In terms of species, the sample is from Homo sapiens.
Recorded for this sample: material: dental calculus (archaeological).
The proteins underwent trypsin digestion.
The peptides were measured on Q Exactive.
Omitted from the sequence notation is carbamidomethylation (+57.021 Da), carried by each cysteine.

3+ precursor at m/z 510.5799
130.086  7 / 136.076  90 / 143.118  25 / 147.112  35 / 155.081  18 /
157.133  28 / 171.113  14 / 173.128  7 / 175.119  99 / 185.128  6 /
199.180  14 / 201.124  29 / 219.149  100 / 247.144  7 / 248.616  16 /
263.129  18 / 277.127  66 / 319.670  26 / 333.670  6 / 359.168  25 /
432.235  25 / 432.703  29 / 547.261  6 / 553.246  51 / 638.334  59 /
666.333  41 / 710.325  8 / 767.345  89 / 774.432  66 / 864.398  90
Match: SRDHGLPGYN[Deamidated]AWR (99%)
Mods: deamidation on N10
Chemical formula: C67H96N22O20
Calculated mass: 1528.7171 Da
Share of listed intensity explained: 69%
Bond coverage: 9 of 12
Peak labels:
m/z 136.076: immonium Y
m/z 143.118: internal-GL-CO
m/z 155.081: internal-PG
m/z 171.113: internal-GL
m/z 175.119: y1
m/z 248.616: b4^2
m/z 277.127: b5^2
m/z 333.670: b6^2
m/z 359.168: b3
m/z 432.235: y3
m/z 432.703: y7^2
m/z 547.261: y4
m/z 553.246: b5
m/z 638.334: a6
m/z 666.333: b6
m/z 710.325: y5
m/z 767.345: y6
m/z 864.398: y7